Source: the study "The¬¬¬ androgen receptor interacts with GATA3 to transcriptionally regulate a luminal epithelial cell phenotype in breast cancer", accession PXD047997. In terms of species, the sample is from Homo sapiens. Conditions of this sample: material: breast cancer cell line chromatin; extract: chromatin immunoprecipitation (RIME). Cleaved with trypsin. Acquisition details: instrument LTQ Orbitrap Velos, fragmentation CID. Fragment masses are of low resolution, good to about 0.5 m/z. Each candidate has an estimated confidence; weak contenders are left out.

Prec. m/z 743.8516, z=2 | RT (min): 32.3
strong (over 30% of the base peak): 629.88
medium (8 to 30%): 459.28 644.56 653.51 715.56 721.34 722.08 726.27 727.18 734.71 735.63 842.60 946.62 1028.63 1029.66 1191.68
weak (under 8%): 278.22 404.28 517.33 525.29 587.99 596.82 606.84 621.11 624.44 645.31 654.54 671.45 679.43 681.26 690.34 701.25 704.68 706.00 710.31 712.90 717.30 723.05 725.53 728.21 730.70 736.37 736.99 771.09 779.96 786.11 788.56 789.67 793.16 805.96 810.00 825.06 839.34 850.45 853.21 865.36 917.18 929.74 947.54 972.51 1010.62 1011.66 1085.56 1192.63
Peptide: YLQAHTQSVYNY
Assignment confidence: 99%
Modified residues: none
Mass error: -0.1 ppm
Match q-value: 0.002
Protein: ETS domain-containing transcription factor ERF (ERF, P50548)
Measured neutral mass: 1485.689 Da
Annotated peaks: y(2)-H2O (278.22) | y(3) or b(4)-NH3 (459.28) | b(11)-H2O++ (644.56) | y(5) (645.31) | b(11)++ or y(11)-H2O++ (653.51) | parent-H2O++ (734.71) | b(7) (842.60) | b(9)-H2O (1010.62) | b(9) (1028.63) | b(9) iso1 (1029.66) | b(10) (1191.68)